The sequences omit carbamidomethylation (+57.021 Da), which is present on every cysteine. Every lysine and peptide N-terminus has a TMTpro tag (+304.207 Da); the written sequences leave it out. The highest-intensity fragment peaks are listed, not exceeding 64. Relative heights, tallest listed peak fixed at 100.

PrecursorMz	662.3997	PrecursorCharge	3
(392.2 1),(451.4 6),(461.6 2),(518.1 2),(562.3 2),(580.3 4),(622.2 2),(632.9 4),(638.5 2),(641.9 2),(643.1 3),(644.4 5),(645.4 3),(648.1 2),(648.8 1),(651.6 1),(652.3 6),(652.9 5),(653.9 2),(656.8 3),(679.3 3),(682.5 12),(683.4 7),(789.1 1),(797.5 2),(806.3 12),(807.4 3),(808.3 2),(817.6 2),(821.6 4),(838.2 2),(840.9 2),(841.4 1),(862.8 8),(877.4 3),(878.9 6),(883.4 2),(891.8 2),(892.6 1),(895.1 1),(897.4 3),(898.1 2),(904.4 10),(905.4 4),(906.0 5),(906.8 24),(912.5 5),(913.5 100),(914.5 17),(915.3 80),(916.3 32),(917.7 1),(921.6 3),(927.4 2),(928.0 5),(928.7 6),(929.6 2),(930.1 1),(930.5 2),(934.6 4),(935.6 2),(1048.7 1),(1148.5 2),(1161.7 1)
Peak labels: 451.4: a2; 562.3: b3-H2O; 580.3: b3; 652.3: b9++; 679.3: b4; 682.5: y6; 683.4: y6 isotope; 806.3: b12++; 904.4: b6-NH3; 905.4: b6-NH3 isotope; 921.6: b6
Leading candidate: SSTVQNLLRPPIISR
Certainty: 0.99
Modified residues: only the fixed ones
Error: +0.9 ppm
Share of listed intensity explained: 15%
Bonds covered: 5 of 14
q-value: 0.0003
Source protein: Retinoschisin (Rs1, Q9Z1L4)
Residues: 183-197
Observed mass: 1984.177 Da
Order not shown by the fragments: S1-T3, Q5-N6, L7-R9, P10-I12, I13-R15

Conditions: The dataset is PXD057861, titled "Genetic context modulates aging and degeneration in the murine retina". The sample under study is from Mus musculus. The proteins underwent trypsin digestion. Acquisition: CID on Orbitrap Eclipse. Expect fragment mass errors of up to 0.5 m/z.